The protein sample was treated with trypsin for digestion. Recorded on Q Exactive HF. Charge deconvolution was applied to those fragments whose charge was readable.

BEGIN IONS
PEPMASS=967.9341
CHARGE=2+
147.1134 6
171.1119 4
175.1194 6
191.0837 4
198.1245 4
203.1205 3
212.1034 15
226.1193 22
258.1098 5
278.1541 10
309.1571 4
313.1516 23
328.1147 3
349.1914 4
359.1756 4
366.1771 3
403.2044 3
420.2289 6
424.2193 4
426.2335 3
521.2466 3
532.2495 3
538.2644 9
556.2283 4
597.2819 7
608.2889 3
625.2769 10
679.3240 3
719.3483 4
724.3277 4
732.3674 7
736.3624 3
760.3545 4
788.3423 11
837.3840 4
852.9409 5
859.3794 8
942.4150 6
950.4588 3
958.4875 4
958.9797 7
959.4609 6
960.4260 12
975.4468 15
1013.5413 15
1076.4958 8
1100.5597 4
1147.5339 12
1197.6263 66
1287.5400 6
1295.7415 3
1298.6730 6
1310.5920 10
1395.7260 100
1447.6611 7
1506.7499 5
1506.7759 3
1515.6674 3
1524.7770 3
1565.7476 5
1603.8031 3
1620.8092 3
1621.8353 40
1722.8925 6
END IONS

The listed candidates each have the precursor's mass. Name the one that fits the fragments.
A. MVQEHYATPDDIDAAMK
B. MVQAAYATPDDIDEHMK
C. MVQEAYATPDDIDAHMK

The answer is A.

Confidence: high
Explained peaks: 147.1134: y1 | 203.1205: a2 | 258.1098: int. DAA | 278.1541: y2 | 328.1147: int. PDD | 349.1914: y3 | 359.1756: b3 | 403.2044: y4-17 | 420.2289: y4 | 556.2283: int. PDDID | 597.2819: a5 | 625.2769: b5 | 724.3277: y13^2 | 788.3423: b6 | 859.3794: b7 | 942.4150: b8-18 | 960.4260: b8 | 975.4468: y9 | 1076.4958: y10 | 1147.5339: y11 | 1287.5400: b11 | 1310.5920: y12 | 1447.6611: y13